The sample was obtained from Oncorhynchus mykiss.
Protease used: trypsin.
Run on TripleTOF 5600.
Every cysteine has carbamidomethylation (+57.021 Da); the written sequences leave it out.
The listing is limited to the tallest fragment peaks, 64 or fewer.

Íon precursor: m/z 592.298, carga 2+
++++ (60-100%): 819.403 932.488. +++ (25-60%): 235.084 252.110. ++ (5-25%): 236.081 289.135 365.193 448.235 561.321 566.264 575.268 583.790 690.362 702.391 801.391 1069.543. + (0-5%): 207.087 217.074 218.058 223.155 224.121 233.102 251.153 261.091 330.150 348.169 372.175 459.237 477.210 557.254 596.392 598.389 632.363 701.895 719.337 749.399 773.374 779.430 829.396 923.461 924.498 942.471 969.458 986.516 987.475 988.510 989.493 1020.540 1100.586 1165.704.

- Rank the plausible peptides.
  NHIEELAAMR (0.99)

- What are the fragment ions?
  223.155  int HI-CO
235.084  b2-NH3
251.153  int HI
252.110  b2
289.135  y2-NH3
348.169  b3-NH3
365.193  b3
372.175  int IEE
448.235  y4
477.210  b4-NH3
561.321  y5
583.790  precursor-NH3^2
690.362  y6
719.337  b6-NH3
801.391  y7-H2O
819.403  y7
932.488  y8
1069.543  y9

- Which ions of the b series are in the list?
  b2 and b3.

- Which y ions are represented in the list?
  y4, y5, y6, y7, y8 and y9.